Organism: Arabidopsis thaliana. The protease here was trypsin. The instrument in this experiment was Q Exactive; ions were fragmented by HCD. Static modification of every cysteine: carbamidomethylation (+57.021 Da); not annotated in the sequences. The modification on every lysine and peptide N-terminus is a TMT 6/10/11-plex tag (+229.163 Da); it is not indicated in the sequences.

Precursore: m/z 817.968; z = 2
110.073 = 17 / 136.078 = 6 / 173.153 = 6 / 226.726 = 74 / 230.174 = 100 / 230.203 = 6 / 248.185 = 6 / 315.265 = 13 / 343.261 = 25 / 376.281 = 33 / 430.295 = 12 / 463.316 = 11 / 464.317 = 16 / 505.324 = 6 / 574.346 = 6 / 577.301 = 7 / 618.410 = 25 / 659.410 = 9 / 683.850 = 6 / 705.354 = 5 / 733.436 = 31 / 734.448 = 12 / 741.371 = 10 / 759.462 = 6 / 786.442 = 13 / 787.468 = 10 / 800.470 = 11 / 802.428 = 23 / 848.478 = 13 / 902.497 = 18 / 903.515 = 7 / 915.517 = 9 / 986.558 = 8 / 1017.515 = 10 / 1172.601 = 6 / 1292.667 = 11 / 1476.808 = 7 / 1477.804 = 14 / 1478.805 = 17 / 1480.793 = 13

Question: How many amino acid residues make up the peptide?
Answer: Length: 11 residues.

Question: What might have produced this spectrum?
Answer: ISTGAQN(+0.98)DLEK
P(correct): 99%

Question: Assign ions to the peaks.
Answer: [(376.281, "y1"), (505.324, "y2"), (618.410, "y3"), (733.436, "y4"), (848.478, "y5"), (1292.667, "y10"), (343.261, "b1"), (430.295, "b2"), (659.410, "b5"), (787.468, "b6"), (902.497, "b7"), (1017.515, "b8"), (315.265, "a1"), (759.462, "a6"), (230.174, "cleaved tag"), (734.448, "y4 13C"), (903.515, "b7 13C")]

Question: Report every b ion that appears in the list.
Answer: b1, b2, b5, b6, b7 and b8.